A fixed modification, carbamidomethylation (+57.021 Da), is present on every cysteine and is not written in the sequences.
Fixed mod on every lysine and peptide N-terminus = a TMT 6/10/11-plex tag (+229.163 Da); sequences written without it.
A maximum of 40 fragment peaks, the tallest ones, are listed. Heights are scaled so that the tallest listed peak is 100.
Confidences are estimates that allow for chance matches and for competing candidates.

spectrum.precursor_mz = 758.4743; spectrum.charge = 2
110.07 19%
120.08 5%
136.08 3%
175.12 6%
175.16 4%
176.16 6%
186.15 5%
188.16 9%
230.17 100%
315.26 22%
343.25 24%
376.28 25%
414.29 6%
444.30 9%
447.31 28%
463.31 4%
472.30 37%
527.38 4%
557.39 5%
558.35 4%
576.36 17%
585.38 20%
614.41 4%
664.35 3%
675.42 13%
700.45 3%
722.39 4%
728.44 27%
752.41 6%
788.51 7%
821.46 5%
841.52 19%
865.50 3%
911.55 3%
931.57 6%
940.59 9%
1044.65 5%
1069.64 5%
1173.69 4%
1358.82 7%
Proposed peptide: IELE[Methyl]LVEAK
P(correct): 0.90
PTMs: methylation on E4 | Elemental formula: C64[13C]8H124N12[15N]2O20 | Precursor mass error: +1.0 ppm | Species: Mus musculus | Neutral mass: 1514.934 Da | Stretches of unproven order: none
Labelled peaks: 376.28: y1, 447.31: y2, 576.36: y3, 675.42: y4, 788.51: y5, 931.57: y6, 1044.65: y7, 1173.69: y8, 343.25: b1, 472.30: b2, 585.38: b3, 728.44: b4, 841.52: b5, 940.59: b6, 1069.64: b7, 558.35: y3-H2O, 315.26: a1, 444.30: a2, 557.39: a3, 700.45: a4, 230.17: whole tag

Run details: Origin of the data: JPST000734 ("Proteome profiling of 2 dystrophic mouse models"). Sample organism: Mus musculus. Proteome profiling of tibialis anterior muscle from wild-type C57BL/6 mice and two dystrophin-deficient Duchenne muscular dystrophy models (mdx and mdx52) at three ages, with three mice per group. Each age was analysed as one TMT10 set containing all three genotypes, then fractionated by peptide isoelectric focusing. The sample: strain: C57BL/6 background; material: tibialis anterior muscle; health: mixed: healthy and Duchenne muscular dystrophy models; time: 16 weeks of age; multiplexed genotypes: wild type, mdx, mdx52 (3 mice each); fraction: IEF fraction 50. The digest was prepared with trypsin. The spectra come from Q Exactive, and fragmentation was by HCD.